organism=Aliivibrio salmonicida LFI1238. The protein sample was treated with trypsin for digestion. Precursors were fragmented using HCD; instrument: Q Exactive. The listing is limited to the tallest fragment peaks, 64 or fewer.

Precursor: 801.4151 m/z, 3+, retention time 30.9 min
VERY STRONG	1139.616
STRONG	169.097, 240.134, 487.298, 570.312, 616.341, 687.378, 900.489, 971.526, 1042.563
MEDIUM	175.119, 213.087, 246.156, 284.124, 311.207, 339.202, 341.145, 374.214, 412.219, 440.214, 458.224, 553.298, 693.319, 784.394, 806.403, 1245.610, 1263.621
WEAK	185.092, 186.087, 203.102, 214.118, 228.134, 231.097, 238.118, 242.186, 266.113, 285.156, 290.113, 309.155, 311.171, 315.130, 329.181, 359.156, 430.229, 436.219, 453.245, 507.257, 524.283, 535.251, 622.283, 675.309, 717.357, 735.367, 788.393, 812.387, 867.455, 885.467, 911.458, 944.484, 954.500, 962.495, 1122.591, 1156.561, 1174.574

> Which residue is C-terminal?
Arginine (R).

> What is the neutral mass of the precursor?
Subtract 1.00728 from the m/z and multiply the result by 3: 2401.223 Da.

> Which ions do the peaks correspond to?
175.119 -> y1 +R, 246.156 -> y2 +A, 374.214 -> y3 +Q, 487.298 -> y4 +L, 616.341 -> y5 +E, 687.378 -> y6 +A, 900.489 -> y8 +VN, 971.526 -> y9 +A, 1042.563 -> y10 +A, 1139.616 -> y11 +P, 570.312 -> y11++, 231.097 -> b2 +ET, 359.156 -> b4 +AG, 458.224 -> b5 +V, 885.467 -> b9, 1263.621 -> b13, 784.394 -> y7-NH3, 954.500 -> y9-NH3, 1122.591 -> y11-NH3, 213.087 -> b2-H2O, 284.124 -> b3-H2O, 341.145 -> b4-H2O, 440.214 -> b5-H2O, 553.298 -> b6-H2O, 867.455 -> b9-H2O, 1174.574 -> b12-H2O, 1245.610 -> b13-H2O, 203.102 -> a2, 430.229 -> a5, 169.097 -> int. AP, 186.087 -> int. NA, 214.118 -> int. VN, 228.134 -> int. AGV, 240.134 -> int. APA, 242.186 -> int. LK, 285.156 -> int. AVN, 311.171 -> int. APAA, 315.130 -> int. NAE, 329.181 -> int. TAGV, 339.202 -> int. PAAV, 453.245 -> int. PAAVN, 524.283 -> int. PAAVNA

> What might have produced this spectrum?
ETAGVLKGEYGSAPAAVNAELQAR (confident)

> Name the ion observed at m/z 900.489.
m/z 900.489 is assigned as y8, that is, the last 8 residues (VNAELQAR), charge 1+.

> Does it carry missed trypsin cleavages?
The chain stayed uncut after K7, which makes 1.

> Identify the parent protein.
Oxaloacetate decarboxylase 2, subunit alpha (VSAL_I0639, B6EGA9), residues 365 to 388.